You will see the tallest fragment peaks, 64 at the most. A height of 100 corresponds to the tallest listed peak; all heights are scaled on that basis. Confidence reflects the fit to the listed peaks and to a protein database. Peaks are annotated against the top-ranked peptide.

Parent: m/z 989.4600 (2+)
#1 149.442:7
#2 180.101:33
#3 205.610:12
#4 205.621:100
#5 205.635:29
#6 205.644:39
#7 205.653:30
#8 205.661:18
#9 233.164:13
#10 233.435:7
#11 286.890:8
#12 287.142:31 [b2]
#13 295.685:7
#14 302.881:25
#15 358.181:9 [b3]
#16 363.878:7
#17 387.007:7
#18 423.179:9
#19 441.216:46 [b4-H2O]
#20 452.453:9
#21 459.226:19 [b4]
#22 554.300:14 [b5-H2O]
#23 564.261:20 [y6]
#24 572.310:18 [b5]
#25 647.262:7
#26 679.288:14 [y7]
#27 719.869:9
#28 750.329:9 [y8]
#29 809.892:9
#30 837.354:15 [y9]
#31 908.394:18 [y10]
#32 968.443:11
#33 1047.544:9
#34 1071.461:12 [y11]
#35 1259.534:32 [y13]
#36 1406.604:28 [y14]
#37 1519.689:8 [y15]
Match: [Delta:H(2)C(2)]-LM[Oxidation]ATLFSTYASADTGDSGK
Conf.: 90%
PTMs: an acetaldehyde adduct on the N-terminus and oxidation on M2; Calculated mass: 1976.9037 Da; Precursor error: +0.9 ppm; Backbone bonds with an ion: 11 of 18; Protein's organism: Mus musculus

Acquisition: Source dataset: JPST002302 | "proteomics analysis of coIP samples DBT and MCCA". Species sampled: Mus musculus. Sample details: treatment: IgG control pull-down. Proteins were digested with trypsin. Mass spectrometer: Q Exactive. Fragmentation method: HCD.